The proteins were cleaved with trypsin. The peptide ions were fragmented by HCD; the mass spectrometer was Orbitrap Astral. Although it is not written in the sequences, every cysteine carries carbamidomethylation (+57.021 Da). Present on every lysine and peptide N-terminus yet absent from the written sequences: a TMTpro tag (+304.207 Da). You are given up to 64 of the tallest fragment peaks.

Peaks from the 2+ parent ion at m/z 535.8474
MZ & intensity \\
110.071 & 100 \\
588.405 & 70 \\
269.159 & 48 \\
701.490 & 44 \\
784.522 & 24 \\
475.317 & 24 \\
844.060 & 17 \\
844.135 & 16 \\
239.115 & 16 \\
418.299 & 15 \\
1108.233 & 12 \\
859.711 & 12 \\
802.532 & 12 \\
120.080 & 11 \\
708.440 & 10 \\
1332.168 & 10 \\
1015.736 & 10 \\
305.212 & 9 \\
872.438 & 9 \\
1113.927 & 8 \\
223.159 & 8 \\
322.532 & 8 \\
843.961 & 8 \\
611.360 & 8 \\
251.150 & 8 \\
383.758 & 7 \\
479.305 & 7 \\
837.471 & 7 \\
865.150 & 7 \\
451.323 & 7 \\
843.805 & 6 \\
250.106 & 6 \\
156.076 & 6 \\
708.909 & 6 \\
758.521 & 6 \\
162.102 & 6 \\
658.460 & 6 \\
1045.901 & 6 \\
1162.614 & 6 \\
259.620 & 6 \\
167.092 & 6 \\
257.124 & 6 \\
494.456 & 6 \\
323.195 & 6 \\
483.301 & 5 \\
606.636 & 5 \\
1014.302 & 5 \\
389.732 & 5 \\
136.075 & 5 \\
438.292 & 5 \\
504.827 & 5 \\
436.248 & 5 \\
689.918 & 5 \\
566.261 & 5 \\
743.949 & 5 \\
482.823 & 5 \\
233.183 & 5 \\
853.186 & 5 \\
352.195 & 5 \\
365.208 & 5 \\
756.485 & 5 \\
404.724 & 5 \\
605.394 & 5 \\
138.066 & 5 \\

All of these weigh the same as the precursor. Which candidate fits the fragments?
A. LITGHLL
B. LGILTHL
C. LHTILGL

LGILTHL, option B. Series b and y, matched ions: 1 for A, 7 for B and 1 for C.

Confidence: probable
Annotation:
imm H	110.071
internal TH	239.115
y2-H2O	251.150
y2	269.159
whole tag	305.212
y3-H2O	352.195
b1	418.299
b2	475.317
y4	483.301
b3	588.405
b4	701.490
b5-H2O	784.522
b5	802.532